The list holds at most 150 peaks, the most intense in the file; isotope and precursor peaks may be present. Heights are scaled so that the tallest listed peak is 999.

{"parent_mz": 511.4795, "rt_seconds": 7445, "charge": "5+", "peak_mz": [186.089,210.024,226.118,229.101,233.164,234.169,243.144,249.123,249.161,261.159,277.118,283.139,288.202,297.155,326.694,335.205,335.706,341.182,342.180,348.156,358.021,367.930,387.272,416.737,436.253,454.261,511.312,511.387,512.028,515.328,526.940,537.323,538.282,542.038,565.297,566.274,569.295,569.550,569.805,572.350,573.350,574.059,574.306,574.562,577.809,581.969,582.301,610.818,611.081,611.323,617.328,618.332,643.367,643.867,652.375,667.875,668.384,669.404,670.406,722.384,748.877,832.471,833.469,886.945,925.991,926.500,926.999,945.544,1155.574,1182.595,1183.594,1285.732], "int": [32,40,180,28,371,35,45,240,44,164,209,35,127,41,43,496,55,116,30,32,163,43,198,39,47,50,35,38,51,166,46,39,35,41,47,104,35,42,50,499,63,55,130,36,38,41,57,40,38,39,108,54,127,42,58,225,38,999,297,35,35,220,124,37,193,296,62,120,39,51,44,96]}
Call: IFEANKPMLSHPDKIYPGQVLR (confidence 0.99)
Modified residues: none; Formula: C117H185N31O31S; Precursor mass error: +1.5 ppm; Intensity explained: 74%; Bond coverage: 11 of 21; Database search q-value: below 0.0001; Protein: Potassium binding protein Kbp (PA5178, Q9HU11); Location: 121-142; Neutral mass: 2552.361 Da; Order not fixed by the main ion series: I1-F2, E3-K6, P7-H11, P12-D13, L21-R22
Peak assignments:
186.09: internal AN
229.10: internal PM
233.16: a2
234.17: a2 13C
243.14: b2-H2O
249.12: internal FE-CO
261.16: b2
277.12: internal FE
283.14: internal PGQ
288.20: y2
326.69: y6-NH3^2
335.21: y6^2
335.71: y6^2 13C
341.18: internal PDK
348.16: internal FEA
387.27: y3
416.74: y7^2
515.33: y4
537.32: y9^2
566.27: internal PMLSH
572.35: y5
573.35: y5 13C
617.33: internal PDKIY
618.33: internal PDKIY 13C
643.37: y11^2
643.87: y11^2 13C
652.38: y6-NH3
669.40: y6
670.41: y6 13C
832.47: y7
833.47: y7 13C
925.99: y16^2
926.50: y16^2 13C
927.00: y16^2 13C2
945.54: y8
1285.73: y11

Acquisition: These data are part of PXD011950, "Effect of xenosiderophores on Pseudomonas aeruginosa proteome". Derived from Pseudomonas aeruginosa PAO1. Sample details: strain: PAO1; material: cell lysate; medium: iron-starvation medium. Enzymatic digestion was performed using trypsin. Spectrometer: Q Exactive.